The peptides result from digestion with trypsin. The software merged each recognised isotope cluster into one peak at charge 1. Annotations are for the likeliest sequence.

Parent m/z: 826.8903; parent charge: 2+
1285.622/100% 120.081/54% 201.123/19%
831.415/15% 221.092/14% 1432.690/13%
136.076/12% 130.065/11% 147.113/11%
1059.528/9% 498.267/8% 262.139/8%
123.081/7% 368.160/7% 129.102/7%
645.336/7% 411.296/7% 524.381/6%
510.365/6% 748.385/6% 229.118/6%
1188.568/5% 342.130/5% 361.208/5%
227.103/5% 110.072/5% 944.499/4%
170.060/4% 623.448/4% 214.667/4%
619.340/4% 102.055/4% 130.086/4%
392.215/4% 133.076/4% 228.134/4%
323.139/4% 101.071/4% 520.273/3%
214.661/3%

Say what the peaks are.
mz,ion
147.113,y1 +K
262.139,y2 +D
361.208,y3 +V
498.267,y4 +H
645.336,y5 +F
831.415,y6 +W
944.499,y7 +I
1059.528,y8 +D
1188.568,y9 +E
1285.622,y10 +P
1432.690,y11 +F
221.092,b2 +YG
368.160,b3 +F
129.102,y1-H2O
130.086,y1-NH3
201.123,int. DI-CO
227.103,int. PE
229.118,int. DI
342.130,int. PED
102.055,immonium E
110.072,immonium H
120.081,immonium F
136.076,immonium Y

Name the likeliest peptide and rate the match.
YGFPEDIWFHVDK [near certain, 99%]

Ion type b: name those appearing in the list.
b2 and b3.

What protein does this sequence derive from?
Coiled-coil domain-containing protein 25 (LOC104231378, A0A1U7WVN4, Nicotiana sylvestris), residues 31 to 43.